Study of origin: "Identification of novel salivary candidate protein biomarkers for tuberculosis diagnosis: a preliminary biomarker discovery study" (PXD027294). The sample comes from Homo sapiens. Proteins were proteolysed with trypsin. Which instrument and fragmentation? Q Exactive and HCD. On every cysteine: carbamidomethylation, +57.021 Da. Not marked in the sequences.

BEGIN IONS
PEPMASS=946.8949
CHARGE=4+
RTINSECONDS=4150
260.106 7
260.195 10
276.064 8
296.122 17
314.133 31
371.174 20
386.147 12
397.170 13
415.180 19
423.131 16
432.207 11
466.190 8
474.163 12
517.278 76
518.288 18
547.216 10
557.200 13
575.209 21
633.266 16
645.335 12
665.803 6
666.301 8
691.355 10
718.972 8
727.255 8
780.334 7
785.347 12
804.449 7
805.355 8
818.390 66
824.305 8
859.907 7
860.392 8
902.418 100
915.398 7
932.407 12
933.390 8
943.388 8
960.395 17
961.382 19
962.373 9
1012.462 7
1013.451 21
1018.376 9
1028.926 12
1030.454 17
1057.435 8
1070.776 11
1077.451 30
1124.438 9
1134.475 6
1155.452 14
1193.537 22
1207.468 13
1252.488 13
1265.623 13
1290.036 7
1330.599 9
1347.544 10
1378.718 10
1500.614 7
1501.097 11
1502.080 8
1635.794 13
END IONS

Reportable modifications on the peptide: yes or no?
Modifications to report: none.

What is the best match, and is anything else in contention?
TPDTCPLFCDFYNPHGGCEWHYQPCGAPCLK
Reliability: 0.99
Could also be: none in contention

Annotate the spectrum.
902.418 y8 | 517.278 y4 | 314.133 b3 | 1077.451 y18 2+ | 1193.537 y10 | 1013.451 y9-NH3 | 575.209 b5 | 371.174 int CPL | 415.180 b4 | 960.395 y16 2+ | 296.122 b3-H2O | 423.131 int FCD | 633.266 int PLFCD | 1207.468 b10 | 397.170 b4-H2O | 557.200 b5-H2O | 645.335 y6 | 474.163 int PDTC | 785.347 b7 | 1028.926 y17 2+ | 386.147 int QPC | 932.407 b8 | 1070.776 y26 3+ | 260.195 y2 | 547.216 a5 | 1330.599 y11 | 276.064 int CD | 666.301 y11 2+ iso1 | 780.334 int PLFCDF | 1500.614 y24 2+ | 1134.475 y19 2+ | 665.803 y11 2+

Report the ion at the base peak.
m/z 902.418 = y8; the last 8 residues (PCGAPCLK), charge 1+.